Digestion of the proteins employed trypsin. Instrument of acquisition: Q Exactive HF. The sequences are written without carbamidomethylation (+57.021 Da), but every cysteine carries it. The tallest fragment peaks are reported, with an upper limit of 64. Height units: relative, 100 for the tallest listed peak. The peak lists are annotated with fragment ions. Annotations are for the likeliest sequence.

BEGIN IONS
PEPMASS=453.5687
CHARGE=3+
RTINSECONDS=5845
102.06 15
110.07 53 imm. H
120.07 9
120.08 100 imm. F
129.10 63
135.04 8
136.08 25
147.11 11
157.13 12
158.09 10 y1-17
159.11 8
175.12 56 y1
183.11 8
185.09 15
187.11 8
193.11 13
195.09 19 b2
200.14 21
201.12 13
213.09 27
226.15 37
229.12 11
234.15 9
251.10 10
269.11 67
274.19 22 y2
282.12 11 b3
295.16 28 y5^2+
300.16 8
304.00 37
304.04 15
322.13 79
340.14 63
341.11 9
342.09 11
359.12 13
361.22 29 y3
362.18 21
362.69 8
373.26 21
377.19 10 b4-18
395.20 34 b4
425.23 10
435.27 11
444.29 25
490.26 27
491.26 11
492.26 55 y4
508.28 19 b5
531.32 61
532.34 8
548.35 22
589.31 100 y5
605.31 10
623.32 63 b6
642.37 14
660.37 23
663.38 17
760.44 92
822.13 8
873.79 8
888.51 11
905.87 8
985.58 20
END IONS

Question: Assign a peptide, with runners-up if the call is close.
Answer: HGSLLDFPMSVR
Probability: 99%

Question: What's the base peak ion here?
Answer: m/z 120.08 represents imm. F, namely the immonium ion of phenylalanine.

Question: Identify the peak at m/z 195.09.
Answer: That peak, m/z 195.09, is b2: the first 2 residues (HG), charge 1+.

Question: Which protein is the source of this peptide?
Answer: Probable malate:quinone oxidoreductase (mqo, A0AAI8QH39), residues 326 to 337.